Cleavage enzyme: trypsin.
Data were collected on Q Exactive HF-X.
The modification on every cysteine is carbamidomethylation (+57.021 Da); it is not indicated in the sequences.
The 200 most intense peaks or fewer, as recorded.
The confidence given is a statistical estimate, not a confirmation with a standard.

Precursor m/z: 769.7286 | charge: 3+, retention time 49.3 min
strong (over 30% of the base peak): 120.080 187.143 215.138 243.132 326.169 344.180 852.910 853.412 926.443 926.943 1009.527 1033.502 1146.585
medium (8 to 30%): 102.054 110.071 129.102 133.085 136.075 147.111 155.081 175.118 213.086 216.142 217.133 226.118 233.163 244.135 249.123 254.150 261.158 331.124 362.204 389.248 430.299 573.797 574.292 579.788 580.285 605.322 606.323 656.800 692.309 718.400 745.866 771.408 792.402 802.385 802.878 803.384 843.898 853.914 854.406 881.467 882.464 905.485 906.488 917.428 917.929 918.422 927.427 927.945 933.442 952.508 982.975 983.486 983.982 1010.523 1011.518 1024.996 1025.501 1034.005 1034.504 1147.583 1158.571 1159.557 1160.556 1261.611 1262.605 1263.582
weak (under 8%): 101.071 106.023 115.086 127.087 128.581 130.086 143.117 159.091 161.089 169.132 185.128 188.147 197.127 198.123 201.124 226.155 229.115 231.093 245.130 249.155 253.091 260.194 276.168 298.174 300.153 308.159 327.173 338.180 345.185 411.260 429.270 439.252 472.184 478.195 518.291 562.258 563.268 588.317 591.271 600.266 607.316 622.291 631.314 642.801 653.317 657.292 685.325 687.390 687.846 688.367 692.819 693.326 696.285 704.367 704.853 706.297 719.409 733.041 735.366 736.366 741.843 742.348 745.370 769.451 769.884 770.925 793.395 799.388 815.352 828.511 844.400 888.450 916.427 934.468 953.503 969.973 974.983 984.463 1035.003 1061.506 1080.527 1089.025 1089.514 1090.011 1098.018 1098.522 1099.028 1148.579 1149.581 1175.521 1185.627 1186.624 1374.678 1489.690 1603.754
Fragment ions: 101.071 Imm-Q; 110.071 Imm-H; 120.080 Imm-F; 136.075 Imm-Y; 175.118 y1; 185.128 b2; 300.153 b3; 338.180 y2; 579.788 y9^2; 580.285 y9^2 13C; 588.317 y4; 622.291 b6; 653.317 y10^2; 687.390 y5; 687.846 b13^2; 735.366 b7; 736.366 b7 13C; 792.402 b8; 802.385 b15-17^2; 888.450 b9-17; 905.485 b9; 906.488 b9 13C; 916.427 y7-17; 933.442 y7; 1061.506 y8; 1158.571 y9; 1603.754 b15-17
Candidate peptides:
- ALDAHNIGIPFPQMDVHLYR (high, 99%)
Modifications: none; Chemical formula: C105H159N29O28S; Calculated mass: 2306.1630 Da; Precursor mass error: +0.4 ppm; Intensity explained: 16%; Cleavages seen: 14 of 19